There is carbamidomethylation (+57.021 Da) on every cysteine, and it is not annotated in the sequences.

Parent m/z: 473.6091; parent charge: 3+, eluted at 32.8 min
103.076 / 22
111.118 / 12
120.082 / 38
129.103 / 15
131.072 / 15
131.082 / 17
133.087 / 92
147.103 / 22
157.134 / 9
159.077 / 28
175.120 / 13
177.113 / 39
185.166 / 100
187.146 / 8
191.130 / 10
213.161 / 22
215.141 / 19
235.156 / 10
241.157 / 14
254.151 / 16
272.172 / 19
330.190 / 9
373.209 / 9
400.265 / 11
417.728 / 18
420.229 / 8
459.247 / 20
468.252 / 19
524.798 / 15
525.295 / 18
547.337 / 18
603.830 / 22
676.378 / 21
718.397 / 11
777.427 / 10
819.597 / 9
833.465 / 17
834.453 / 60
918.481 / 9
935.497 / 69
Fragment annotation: 175.120 y1; 272.172 y2; 400.265 y3; 547.337 y4; 676.378 y5; 777.427 y6; 834.453 y7; 417.728 y7^2; 935.497 y8; 468.252 y8^2; 524.798 y9^2; 603.830 y11^2; 213.161 b2; 459.247 y8-H2O^2; 185.166 a2; 131.082 internal-SA-CO; 159.077 internal-SA; 187.146 internal-LT-CO; 215.141 internal-LT; 373.209 internal-SALT; 120.082 imm F; 525.295 y9^2 13C
Ranking:
1) VLSALTGTEFKPR | high, 99%
PTMs: none; Molecular formula: C64H107N17O19; Calculated mass: 1417.7929 Da; Matched intensity: 63%; Bond coverage: 10 of 12; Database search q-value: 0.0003; Organism: Influenza B

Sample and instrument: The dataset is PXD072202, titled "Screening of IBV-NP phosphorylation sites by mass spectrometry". Organisms in this study: Influenza B virus and Influenza B virus (B/Yamanashi/61/2008). Conditions of this sample: strain: B/Yamanashi/61/2008; extract: in-gel tryptic digest. The enzyme used for digestion was trypsin. The instrument was Q Exactive.